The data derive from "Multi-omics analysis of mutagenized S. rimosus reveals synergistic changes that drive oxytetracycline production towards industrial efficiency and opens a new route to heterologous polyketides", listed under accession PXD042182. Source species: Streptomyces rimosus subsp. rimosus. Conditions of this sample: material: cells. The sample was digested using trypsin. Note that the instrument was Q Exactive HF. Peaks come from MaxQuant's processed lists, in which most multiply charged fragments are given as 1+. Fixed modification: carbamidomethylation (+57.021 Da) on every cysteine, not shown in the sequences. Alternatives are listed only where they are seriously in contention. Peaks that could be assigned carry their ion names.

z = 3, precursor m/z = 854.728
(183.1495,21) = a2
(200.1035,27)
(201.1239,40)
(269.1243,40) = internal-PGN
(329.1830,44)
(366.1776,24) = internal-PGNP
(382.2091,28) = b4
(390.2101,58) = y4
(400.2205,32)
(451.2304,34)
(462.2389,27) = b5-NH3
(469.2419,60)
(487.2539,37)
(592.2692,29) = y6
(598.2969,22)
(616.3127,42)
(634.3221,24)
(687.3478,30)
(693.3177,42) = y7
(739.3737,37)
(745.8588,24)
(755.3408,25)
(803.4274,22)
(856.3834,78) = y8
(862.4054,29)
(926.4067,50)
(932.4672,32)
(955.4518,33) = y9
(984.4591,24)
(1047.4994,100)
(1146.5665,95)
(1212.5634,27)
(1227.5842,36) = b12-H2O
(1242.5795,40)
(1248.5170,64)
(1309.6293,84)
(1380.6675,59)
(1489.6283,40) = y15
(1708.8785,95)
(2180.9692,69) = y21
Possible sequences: {"LPGNPWTVAHGDSGSMVYTSN(deam)GSAR": "40%"}
Observed mass: 2561.162 Da